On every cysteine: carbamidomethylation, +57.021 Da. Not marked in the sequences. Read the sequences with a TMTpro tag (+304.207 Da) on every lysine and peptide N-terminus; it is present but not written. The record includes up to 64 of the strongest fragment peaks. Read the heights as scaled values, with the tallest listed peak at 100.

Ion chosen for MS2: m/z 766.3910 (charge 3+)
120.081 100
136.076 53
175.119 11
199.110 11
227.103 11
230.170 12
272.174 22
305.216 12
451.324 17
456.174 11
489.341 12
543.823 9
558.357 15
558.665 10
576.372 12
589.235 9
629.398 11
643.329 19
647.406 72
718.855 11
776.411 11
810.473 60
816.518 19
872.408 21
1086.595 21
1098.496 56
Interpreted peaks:
m/z 175.119: y1 +R
m/z 272.174: y2 +P
m/z 643.329: y5 +QGW
m/z 872.408: y7 +ND
m/z 1098.496: y9 +PE
m/z 489.341: b2 +AL
m/z 576.372: b3 +S
m/z 647.406: b4 +A
m/z 810.473: b5 +Y
m/z 1086.595: b7 +FE
m/z 558.357: b3-H2O
m/z 629.398: b4-H2O
m/z 199.110: PE-CO internal
m/z 227.103: PE internal
m/z 456.174: PEND internal
m/z 120.081: imm. F
m/z 136.076: imm. Y
m/z 305.216: intact tag
Shortlist:
1. ALSAYFELPENDQGWPR - 99%
Molecular formula: C99[13C]7H154N24[15N]2O31 | Explained intensity: 84% | Backbone bonds with an ion: 10 of 16 | Organism: Mus musculus | Observed mass: 2296.151 Da | Residues whose order the peaks leave open: A1-L2, F6-E7, P9-E10, N11-D12, Q13-W15

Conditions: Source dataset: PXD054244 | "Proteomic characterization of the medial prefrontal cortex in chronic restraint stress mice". The origin of the sample is Mus musculus. enzyme=trypsin. Instrument used: Orbitrap Fusion Lumos.